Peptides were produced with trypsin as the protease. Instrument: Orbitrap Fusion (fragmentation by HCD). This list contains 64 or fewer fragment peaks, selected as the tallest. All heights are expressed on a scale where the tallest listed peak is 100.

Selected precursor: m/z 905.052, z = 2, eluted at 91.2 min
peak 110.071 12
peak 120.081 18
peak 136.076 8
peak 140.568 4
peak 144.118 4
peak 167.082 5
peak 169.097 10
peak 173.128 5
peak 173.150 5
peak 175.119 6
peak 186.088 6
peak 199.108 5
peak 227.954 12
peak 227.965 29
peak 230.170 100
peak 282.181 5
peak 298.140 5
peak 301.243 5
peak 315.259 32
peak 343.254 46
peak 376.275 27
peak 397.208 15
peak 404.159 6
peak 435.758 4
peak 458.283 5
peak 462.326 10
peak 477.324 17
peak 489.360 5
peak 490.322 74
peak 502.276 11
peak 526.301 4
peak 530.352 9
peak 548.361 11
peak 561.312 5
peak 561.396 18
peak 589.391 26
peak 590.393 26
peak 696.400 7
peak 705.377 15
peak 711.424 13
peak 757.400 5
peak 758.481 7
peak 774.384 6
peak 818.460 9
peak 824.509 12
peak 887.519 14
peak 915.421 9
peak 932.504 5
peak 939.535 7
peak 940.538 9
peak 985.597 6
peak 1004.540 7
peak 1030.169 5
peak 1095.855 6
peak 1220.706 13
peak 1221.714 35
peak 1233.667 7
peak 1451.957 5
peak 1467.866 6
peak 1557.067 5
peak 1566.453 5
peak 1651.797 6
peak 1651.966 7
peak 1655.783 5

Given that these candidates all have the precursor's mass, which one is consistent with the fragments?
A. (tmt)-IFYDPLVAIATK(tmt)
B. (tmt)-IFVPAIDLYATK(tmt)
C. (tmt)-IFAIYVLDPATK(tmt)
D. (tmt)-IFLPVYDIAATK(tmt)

(tmt)-IFVPAIDLYATK(tmt), option B. Per candidate, the matched b and y ions number 5 for A, 11 for B, 5 for C and 5 for D.

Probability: 0.99
Peak labels:
y1	376.275
y2	477.324
y3	548.361
y4	711.424
y5	824.509
y6	939.535
y9	1220.706
b1	343.254
b2	490.322
b3	589.391
b7	985.597
y3-H2O	530.352
a1	315.259
a2	462.326
a3	561.396
internal PA	169.097
internal PAI	282.181
internal PAID	397.208
Imm-F	120.081
Imm-Y	136.076
intact tag	230.170